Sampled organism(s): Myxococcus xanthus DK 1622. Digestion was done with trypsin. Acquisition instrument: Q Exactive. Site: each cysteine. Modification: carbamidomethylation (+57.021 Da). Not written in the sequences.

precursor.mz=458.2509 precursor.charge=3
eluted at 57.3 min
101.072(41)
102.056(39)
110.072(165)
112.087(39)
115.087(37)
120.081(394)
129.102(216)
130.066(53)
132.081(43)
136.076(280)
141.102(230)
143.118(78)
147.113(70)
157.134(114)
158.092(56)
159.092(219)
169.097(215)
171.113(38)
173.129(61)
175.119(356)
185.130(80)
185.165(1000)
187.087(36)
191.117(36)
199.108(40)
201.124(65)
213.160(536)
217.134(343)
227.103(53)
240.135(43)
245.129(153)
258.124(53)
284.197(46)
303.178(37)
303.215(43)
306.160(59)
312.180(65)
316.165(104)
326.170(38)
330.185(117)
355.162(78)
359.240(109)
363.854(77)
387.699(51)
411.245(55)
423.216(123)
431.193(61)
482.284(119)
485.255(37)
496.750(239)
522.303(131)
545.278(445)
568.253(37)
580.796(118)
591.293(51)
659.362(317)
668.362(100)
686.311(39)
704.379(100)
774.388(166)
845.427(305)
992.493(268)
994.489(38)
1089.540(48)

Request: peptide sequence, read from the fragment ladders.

A neutral mass of 1371.731 Da follows from the precursor at m/z 458.2509 with charge 3+.

y ions in order from the C-terminus, measured from water plus a proton (19.018):
y1 175.119: +156.101 = R
y3 359.240: +184.121 = a gap, perhaps A + L/I
y4 522.303: +163.063 = Y
y5 659.362: +137.059 = H
y6 774.388: +115.026 = D
y7 845.427: +71.039 = A
y8 992.493: +147.066 = F
y9 1089.540: +97.047 = P
What is left from the last y ion to MH+: 283.20 = an unassigned stretch

In the b series, reading runs from the N-terminus and begins at a proton (1.007):
b2 213.160: +212.153 = a gap, perhaps L/I + V
b3 284.197: +71.037 = A

Combined: [212.153 Da]APFADHY[184.121 Da]R. These steps give only the mass of each gap.

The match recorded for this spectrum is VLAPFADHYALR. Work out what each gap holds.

212.153: VL, 212.152 by calculation
184.121: AL, 184.121 by calculation
Peptide mass: 1371.730 Da (calculated).

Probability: 99%
Assigned peaks:
- 175.119: y_1
- 359.240: y_3
- 522.303: y_4
- 659.362: y_5
- 330.185: y_5^2+
- 774.388: y_6
- 387.699: y_6^2+
- 845.427: y_7
- 423.216: y_7^2+
- 992.493: y_8
- 496.750: y_8^2+
- 1089.540: y_9
- 545.278: y_9^2+
- 363.854: y_9^3+
- 580.796: y_10^2+
- 213.160: b_2
- 284.197: b_3
- 158.092: y_1-17
- 185.165: a_2
- 141.102: AP-28 internal
- 157.134: LA-28 internal
- 169.097: AP internal
- 185.130: LA internal
- 217.134: PF-28 internal
- 245.129: PF internal
- 316.165: APF internal
- 431.193: PFAD internal
- 568.253: PFADH internal
- 110.072: imm H
- 112.087: imm R-17
- 120.081: imm F
- 136.076: imm Y